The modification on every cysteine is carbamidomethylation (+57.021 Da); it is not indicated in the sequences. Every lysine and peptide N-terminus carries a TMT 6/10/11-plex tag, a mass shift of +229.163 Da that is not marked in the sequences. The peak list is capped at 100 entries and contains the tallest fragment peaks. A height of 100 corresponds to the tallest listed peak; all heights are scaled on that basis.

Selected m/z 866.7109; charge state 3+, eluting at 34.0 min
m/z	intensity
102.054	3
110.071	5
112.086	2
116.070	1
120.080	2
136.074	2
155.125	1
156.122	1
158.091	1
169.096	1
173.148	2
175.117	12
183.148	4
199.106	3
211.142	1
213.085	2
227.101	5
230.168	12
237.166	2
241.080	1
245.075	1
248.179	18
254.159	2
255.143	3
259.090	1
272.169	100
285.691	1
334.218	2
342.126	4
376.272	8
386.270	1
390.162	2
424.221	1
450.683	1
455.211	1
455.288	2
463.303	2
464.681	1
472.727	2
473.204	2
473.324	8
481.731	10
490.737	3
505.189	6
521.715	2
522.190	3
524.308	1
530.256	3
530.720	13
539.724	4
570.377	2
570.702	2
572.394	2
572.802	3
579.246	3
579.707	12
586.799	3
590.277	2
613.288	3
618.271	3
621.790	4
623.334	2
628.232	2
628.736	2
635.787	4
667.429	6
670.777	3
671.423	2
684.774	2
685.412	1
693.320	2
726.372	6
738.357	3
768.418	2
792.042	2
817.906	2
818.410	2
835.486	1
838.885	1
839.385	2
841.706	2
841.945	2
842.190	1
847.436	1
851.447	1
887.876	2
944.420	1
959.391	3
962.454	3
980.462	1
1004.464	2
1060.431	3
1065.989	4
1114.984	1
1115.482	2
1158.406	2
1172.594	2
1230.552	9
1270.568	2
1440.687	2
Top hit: RS(ph)S(ph)AHDDPIPEYDLPEDPR (prob. 99%)
Modified residues: phosphorylation on S2 and phosphorylation on S3 | Formula: C102[13C]4H163N28[15N]O43P2 | Calculated mass: 2597.1039 Da | Precursor mass error: +2.7 ppm | Intensity explained: 65% | Bonds covered: 11 of 18 | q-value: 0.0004 | Stretches of unproven order: S2-H5, P10-E11, Y12-D13, P15-D17
Peak annotations:
| m/z | ion |
|---|---|
| 272.17 | y2 |
| 530.72 | b7-H3PO4++ |
| 230.17 | whole tag |
| 175.12 | y1 |
| 579.71 | b7++ |
| 1230.55 | y10 |
| 726.37 | y6 |
| 505.19 | internal-PEYD |
| 110.07 | Imm-H |
| 227.10 | internal-PE |
| 342.13 | internal-PED |
| 183.15 | internal-PI-CO |
| 635.79 | b9-H3PO4++ |
| 102.05 | Imm-E |
| 613.29 | y5 |
| 255.14 | y2-NH3 |
| 618.27 | internal-PEYDL |
| 579.25 | b8-H3PO4++ |
| 199.11 | internal-PE-CO |
| 522.19 | b6++ |
| 1060.43 | b7-H3PO4 |
| 136.07 | Imm-Y |
| 1440.69 | y12 |
| 887.88 | b13-H3PO4++ |
| 473.20 | b6-H3PO4++ |
| 628.74 | b8++ M+1 |
| 628.23 | b8++ |
| 1115.48 | y9-H2O |
| 1158.41 | b7 |
| 684.77 | b9++ |
| 1004.46 | y8 |
| 213.09 | internal-DP |
| 693.32 | b4-H3PO4 |
| 570.70 | b7-H2O++ |
| 254.16 | y2-H2O |
| 455.29 | b2-H3PO4 |
| 1270.57 | b9-H3PO4 |
| 112.09 | Imm-R-NH3 |
| 390.16 | internal-PEY |
| 455.21 | internal-DLPE |
| 386.27 | b1 |
| 944.42 | b14-H3PO4++ |
| 245.08 | internal-ED |
| 158.09 | y1-NH3 |
| 211.14 | internal-PI |
| 1114.98 | b17-H3PO4++ |
| 464.68 | b5++ |

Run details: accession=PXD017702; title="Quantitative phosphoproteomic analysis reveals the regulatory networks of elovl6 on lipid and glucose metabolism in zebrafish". The sample was prepared from Danio rerio. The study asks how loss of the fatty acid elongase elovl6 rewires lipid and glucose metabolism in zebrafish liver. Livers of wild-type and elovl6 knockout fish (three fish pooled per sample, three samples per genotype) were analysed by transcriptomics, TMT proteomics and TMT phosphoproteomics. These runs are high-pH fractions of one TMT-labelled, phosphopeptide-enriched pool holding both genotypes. Conditions of this sample: material: liver; extract: IMAC phosphopeptide enrichment; tmt mix: wild type and elovl6 knockout livers. enzyme=trypsin. Instrument: Q Exactive Plus (fragmentation by HCD).